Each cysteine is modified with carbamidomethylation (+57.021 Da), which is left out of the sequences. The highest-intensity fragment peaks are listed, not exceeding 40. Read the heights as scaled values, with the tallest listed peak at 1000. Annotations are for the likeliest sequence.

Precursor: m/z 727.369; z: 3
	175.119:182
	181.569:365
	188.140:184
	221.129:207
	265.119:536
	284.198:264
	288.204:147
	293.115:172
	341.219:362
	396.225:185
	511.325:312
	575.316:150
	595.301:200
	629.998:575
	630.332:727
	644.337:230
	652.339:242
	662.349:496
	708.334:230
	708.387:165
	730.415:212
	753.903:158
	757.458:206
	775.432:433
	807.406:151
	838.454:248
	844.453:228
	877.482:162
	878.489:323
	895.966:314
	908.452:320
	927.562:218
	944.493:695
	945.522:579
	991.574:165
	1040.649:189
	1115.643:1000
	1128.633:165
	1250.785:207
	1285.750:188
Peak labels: 175.119 is y1 +R, 595.301 is y4 +FWS, 708.387 is y5 +L, 878.489 is y6 +K[Acetyl], 991.574 is y7 +L, 1128.633 is y8 +H, 838.454 is y12++, 895.966 is y13++ +D, 944.493 is y14++ +P, 629.998 is y14+++, 293.115 is b2 +YE, 265.119 is a2, 630.332 is y14+++ isotope
Top hit: YEPDK[Acetyl]TFEHLK[Acetyl]LFWSR (85%) / something unlisted (15%)
Modified residues: acetylation on K5 and acetylation on K11
Molecular formula: C104H146N24O28
Theoretical neutral mass: 2179.0738 Da
Matched intensity: 37%
Bond coverage: 9 of 15
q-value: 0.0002
From protein: Clathrin heavy chain (CHC1, P22137)
Position in protein: 1333-1348
Organism: Saccharomyces cerevisiae
Observed mass: 2179.085 Da

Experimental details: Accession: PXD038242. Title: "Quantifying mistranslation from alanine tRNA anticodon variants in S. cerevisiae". Taxonomy: Saccharomyces cerevisiae. The study measures how much alanine is wrongly incorporated into yeast proteins when cells express one of 57 alanine tRNAs with altered anticodons. Each strain carries a single-copy plasmid with one tRNA variant under doxycycline induction, and the proteome is analysed by LC-MS/MS to detect substitutions of the codon-specified amino acid by alanine. Sample conditions: material: cells; medium: medium lacking leucine and uracil. Cleavage enzyme: trypsin. How were the spectra acquired? On Orbitrap Eclipse, using HCD.